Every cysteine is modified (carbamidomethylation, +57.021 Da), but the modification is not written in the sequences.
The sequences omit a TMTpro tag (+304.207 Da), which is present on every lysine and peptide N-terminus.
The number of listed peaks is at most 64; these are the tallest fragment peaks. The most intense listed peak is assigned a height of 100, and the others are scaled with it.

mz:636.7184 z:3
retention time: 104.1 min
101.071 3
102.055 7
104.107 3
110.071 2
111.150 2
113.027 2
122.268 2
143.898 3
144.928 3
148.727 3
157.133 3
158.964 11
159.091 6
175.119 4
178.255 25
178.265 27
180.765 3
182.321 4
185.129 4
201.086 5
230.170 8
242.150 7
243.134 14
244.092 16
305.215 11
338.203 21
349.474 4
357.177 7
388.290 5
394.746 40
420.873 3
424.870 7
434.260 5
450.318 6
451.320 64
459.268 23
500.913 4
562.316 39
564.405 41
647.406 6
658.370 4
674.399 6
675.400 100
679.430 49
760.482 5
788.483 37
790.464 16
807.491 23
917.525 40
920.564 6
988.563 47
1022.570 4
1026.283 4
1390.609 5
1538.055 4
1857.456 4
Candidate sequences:
  EQLLEALQDLK	99%
Modifications: only the fixed ones | Formula: C73[13C]14H148N16[15N]4O26 | Mass error: +5.7 ppm | Matched intensity: 68% | Bond coverage: 10 of 10 | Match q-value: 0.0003 | Source protein: U8 snoRNA-decapping enzyme (Nudt16, Q6P3D0) | Protein positions: 169-179 | Protein's organism: Mus musculus
Fragment matches:
101.07,imm(Q)
102.06,imm(E)
157.13,int(AL-CO)
185.13,int(AL)
201.09,int(EA)
242.15,int(QL)
243.13,int(LE)
244.09,int(QD)
305.22,intact tag
357.18,int(LQD)
434.26,b1
451.32,y1
562.32,b2
564.41,y2
647.41,a3
658.37,b3-NH3
675.40,b3
679.43,y3
788.48,b4
790.46,y4-NH3
807.49,y4
917.53,b5
988.56,b6

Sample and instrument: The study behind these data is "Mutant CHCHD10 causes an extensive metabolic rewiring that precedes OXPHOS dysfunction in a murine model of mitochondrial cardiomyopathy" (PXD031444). The material is from Mus musculus. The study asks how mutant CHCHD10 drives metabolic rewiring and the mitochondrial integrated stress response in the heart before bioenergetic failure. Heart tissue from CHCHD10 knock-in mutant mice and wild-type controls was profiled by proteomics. Recorded for this sample: material: heart. Digestion was done with trypsin. Measured on Orbitrap Fusion Lumos (HCD).